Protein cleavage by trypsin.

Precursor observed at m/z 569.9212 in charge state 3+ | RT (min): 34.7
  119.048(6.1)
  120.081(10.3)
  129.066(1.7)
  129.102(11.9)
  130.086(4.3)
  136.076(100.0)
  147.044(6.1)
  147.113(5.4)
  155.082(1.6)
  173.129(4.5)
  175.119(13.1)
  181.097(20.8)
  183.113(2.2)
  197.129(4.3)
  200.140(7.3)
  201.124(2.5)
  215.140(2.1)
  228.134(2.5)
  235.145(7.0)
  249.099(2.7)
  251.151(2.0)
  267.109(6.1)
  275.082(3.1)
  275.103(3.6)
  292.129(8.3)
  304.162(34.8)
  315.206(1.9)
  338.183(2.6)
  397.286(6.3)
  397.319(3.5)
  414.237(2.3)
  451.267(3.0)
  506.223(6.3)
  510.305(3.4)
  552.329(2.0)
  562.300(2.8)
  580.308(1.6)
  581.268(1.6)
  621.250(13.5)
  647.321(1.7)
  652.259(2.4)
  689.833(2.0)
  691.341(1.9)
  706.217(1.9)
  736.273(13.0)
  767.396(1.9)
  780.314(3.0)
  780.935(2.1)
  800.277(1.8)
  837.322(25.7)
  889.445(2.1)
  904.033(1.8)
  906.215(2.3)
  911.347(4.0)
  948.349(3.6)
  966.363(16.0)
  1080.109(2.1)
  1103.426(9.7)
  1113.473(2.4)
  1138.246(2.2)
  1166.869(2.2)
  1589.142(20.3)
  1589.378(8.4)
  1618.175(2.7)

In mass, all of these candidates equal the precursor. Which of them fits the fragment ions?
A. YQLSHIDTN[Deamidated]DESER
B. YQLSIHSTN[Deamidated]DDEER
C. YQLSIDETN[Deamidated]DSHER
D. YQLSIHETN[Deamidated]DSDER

Best fit: D
Matches among the b and y ions: 4 for A, 5 for B, 4 for C and 9 for D.

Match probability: 0.99
Interpreted peaks:
  136.076 imm(Y)
  173.129 internal LS-28
  175.119 y_1
  183.113 internal LS-18
  201.124 internal LS
  249.099 internal HE-18
  251.151 internal IH
  267.109 internal HE
  275.103 b_2-17
  292.129 b_2
  304.162 y_2
  338.183 internal SIH
  451.267 internal LSIH
  506.223 y_4
  621.250 y_5
  736.273 y_6
  837.322 y_7
  948.349 y_8-18
  966.363 y_8
  1103.426 y_9